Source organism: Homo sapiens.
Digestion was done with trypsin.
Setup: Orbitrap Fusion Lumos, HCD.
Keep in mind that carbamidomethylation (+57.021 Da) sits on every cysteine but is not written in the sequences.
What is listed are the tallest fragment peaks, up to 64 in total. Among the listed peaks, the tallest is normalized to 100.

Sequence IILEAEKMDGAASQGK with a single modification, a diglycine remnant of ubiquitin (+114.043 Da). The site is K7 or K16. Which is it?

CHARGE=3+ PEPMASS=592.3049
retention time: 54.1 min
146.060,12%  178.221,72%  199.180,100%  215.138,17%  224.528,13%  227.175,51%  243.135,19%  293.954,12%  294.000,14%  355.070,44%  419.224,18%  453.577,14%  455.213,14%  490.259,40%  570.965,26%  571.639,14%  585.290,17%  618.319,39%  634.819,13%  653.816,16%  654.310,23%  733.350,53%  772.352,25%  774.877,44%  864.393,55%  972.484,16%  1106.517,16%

What is seen for y5 at 490.259, y8 at 733.350 and y9 at 864.393 fits K7 and does not fit K16. The peptide is IILEAEK(+114.04)MDGAASQGK; the site is K7.

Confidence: 0.99
Ion assignments:
ion	m/z
a2	199.18
LE-CO internal	215.14
b2	227.18
LE internal	243.14
y4	419.22
y5	490.26
y7	618.32
b11-NH3²⁺	634.82
y12²⁺	653.82
y8	733.35
y14²⁺	774.88
y9	864.39
y10	1106.52